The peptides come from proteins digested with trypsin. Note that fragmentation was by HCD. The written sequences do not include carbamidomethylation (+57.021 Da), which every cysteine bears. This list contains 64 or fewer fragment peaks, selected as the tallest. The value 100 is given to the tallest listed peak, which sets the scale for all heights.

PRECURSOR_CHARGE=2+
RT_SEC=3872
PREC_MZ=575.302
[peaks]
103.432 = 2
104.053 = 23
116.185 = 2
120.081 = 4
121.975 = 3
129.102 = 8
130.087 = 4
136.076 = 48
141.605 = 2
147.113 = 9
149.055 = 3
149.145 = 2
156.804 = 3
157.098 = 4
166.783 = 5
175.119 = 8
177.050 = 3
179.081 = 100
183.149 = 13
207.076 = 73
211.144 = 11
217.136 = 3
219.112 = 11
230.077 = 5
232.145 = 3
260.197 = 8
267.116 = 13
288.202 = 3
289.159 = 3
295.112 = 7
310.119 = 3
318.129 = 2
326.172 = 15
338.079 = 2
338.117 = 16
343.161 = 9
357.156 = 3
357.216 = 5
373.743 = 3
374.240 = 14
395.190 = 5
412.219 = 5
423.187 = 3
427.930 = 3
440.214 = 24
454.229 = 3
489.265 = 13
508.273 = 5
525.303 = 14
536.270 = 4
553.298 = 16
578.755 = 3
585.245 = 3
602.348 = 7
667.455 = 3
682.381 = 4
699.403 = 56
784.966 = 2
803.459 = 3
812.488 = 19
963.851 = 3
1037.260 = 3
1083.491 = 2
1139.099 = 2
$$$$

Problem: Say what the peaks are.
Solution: 147.113 y1, 260.197 y2, 374.240 y3, 489.265 y4, 602.348 y5, 699.403 y6, 812.488 y7, 207.076 b1, 338.117 b2, 129.102 y1-H2O, 130.087 y1-NH3, 357.216 y3-NH3, 682.381 y6-NH3, 179.081 a1, 310.119 a2, 183.149 int LP-CO, 211.144 int LP, 230.077 int DN, 326.172 int PLD, 343.161 int LDN, 440.214 int PLDN, 553.298 int PLDNL, 104.053 imm M, 136.076 imm Y

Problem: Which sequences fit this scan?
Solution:
  [+43.0058]-YMLPLDNLK, probability 0.99

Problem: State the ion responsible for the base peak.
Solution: The peak at m/z 179.081 is a1: the first residue (Y), charge 1+, minus CO.

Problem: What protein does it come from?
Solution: Dynamin-2 (DNM2, P50570), residues 563 to 571; number of other genes with the same peptide: 1.

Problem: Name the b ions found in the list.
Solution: b1 and b2.

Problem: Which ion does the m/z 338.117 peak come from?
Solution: The annotation at m/z 338.117 is b2, which stands for the first 2 residues (YM), charge 1+.